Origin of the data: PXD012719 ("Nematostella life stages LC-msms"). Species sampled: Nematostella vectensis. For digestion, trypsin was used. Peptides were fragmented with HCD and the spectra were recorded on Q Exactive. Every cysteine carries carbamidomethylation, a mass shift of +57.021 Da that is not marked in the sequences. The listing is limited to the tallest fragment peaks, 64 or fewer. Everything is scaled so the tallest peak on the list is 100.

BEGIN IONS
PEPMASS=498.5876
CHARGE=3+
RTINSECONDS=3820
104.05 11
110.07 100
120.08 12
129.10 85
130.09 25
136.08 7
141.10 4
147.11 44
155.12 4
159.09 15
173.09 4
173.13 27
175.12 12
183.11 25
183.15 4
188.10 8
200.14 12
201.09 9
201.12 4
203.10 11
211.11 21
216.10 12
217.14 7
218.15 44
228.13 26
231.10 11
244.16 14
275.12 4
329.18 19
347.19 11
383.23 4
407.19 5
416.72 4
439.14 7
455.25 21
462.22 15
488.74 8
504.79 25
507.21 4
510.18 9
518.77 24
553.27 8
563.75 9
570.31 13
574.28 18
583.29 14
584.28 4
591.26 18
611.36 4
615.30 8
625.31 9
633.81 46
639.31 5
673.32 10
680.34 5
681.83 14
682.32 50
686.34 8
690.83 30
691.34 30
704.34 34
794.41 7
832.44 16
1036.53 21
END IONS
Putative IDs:
  LNTEGFKLEDEAK (confidence 0.99)
Modified residues: none
Monoisotopic mass: 1492.7409 Da
Share of listed intensity explained: 64%
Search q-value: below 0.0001
Precursor neutral mass: 1492.741 Da
Ions assigned:
imm F	120.08
y1-H2O	129.10
y1-NH3	130.09
y1	147.11
int. EA-CO	173.09
int. NT-CO	188.10
a2	200.14
int. EA	201.09
y2-NH3	201.12
int. TE-CO	203.10
b2-NH3	211.11
int. NT	216.10
y2	218.15
b2	228.13
int. TE	231.10
b3	329.18
y3	347.19
y7^2+	416.72
y4	462.22
y9^2+	518.77
b10^2+	574.28
y10^2+	583.29
y5	591.26
y11^2+	633.81
y12-H2O^2+	681.83
y12-NH3^2+	682.32
y6-H2O	686.34
y12^2+	690.83
y12^2+ isotope	691.34
y6	704.34
y7	832.44
y9	1036.53